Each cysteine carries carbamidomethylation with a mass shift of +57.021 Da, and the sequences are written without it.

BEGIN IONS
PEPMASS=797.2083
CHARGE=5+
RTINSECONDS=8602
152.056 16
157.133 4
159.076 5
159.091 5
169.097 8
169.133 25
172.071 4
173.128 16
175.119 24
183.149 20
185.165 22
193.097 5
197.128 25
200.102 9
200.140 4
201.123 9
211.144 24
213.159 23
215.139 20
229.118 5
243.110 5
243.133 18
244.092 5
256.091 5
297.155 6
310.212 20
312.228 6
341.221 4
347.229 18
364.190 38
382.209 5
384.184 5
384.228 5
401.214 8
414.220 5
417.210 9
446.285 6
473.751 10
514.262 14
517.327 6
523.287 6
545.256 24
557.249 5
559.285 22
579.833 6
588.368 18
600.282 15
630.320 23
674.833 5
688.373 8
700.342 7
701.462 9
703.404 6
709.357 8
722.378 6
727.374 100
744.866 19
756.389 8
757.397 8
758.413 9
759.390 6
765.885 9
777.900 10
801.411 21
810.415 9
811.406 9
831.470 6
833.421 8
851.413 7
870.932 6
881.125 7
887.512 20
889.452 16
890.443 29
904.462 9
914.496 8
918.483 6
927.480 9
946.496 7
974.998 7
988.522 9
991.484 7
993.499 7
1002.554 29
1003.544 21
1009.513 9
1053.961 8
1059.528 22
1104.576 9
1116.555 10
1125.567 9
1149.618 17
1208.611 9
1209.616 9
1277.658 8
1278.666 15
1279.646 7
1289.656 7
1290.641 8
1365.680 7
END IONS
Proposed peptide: IPVLVDGDHVITDSSAIMTYLADKHGQLTYPAGTPER isolated at M+1, 90%
Modifications: none
Molecular formula: C176H278N46O57S
Theoretical neutral mass: 3979.9990 Da
Matched intensity: 51%
Neutral mass: 3981.005 Da (M+1 peak)
Stretches of unproven order: I1-P2, L4-H9, T12-A16, I17-M18, T19-Y20, A22-D23, K24-H25, G26-Q27, G33-T34, P35-E36
Marked peaks:
mz,ion
159.076,internal SA
169.097,internal PA
169.133,internal PV-CO
175.119,y(1)
183.149,a(2)
185.165,internal VL-CO
197.128,internal PV
211.144,b(2)
213.159,internal VL
215.139,internal IT
310.212,b(3)
312.228,internal VLV
364.190,y(7)^2
384.184,y(3)-NH3
401.214,y(3)
473.751,b(9)^2
523.287,b(10)^2
559.285,y(5)
579.833,b(11)^2
630.320,y(6)
709.357,y(7)-H2O
722.378,b(14)-H2O^2
727.374,y(7)
765.885,b(15)-H2O^2
777.900,y(14)^2
801.411,b(16)-H2O^2
810.415,b(16)^2
870.932,y(16)^2
890.443,y(8)
918.483,y(17)-H2O^2
927.480,y(17)^2
946.496,b(9)
991.484,y(9)
1059.528,y(19)^2
1104.576,y(10)
1116.555,y(20)-NH3^2
1208.611,y(22)-NH3^2
1289.656,y(12)

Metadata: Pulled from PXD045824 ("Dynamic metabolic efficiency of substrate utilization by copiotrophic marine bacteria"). Species in the dataset: Alteromonas macleodii and Ruegeria pomeroyi DSS-3. Sample conditions: strain: DSS-3; material: cells; medium: glucose + acetate. The digest was prepared with trypsin. For these measurements the instrument was Orbitrap Fusion.